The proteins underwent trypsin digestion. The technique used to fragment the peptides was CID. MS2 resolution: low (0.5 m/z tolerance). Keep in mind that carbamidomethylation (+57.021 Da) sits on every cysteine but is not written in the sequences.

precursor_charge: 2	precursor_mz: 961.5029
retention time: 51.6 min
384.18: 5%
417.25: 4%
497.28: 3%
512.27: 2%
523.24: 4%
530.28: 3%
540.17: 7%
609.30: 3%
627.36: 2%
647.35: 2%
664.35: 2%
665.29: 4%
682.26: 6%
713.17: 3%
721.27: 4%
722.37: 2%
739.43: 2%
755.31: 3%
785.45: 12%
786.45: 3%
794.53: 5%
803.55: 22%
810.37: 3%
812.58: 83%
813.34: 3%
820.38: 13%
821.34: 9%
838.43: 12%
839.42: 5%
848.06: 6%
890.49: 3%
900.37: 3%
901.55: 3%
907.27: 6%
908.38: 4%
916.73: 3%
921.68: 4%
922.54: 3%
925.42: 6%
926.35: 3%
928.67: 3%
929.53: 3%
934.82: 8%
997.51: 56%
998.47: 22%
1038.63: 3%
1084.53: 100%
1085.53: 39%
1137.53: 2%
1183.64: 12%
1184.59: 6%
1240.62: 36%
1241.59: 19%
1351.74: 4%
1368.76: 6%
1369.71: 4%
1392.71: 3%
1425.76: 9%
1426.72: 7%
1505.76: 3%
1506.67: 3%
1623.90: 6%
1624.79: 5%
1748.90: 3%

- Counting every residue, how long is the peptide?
  20 residues.

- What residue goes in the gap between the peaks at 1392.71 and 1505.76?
  It works out to 113.05, which fits leucine or isoleucine (L/I) (residue mass 113.08).

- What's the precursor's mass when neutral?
  In daltons, 1920.991, from (m/z − 1.00728) × 2.

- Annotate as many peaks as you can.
  y3	417.25
b6	497.28
y4-H2O	512.27
y4	530.28
b8-H2O	664.35
b8-NH3	665.29
b8	682.26
b9-H2O	721.27
b9	739.43
y7	785.45
y7 isotope	786.45
y16-H2O++	803.55
y16++	812.58
b10-H2O	820.38
b10	838.43
b10 isotope	839.42
y17++	848.06
y8	900.37
y8 isotope	901.55
b11	925.42
b11 isotope	926.35
y9	997.51
y9 isotope	998.47
y10	1084.53
y10 isotope	1085.53
b13	1137.53
y11	1183.64
y11 isotope	1184.59
y12	1240.62
y12 isotope	1241.59
y13-NH3	1351.74
y13	1368.76
y13 isotope	1369.71
b16	1392.71
y14	1425.76
y14 isotope	1426.72
b17	1505.76
b17 isotope	1506.67
y16	1623.90
y16 isotope	1624.79

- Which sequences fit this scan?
  LGGAPTGQGVSPS[Formyl]PSAILER
Reliability: 85%
Other possibilities: other (confidence 15%)

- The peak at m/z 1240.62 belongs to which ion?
  Identity of m/z 1240.62: y12 - the last 12 residues (GVSPSPSAILER), charge 1+.

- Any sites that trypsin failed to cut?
  No.

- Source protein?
  SRC kinase signaling inhibitor 1 (Srcin1, Q9QWI6, Mus musculus), residues 420 to 439.

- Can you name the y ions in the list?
  y3, y4, y7, y8, y9, y10, y11, y12, y13, y14, y16 and y17.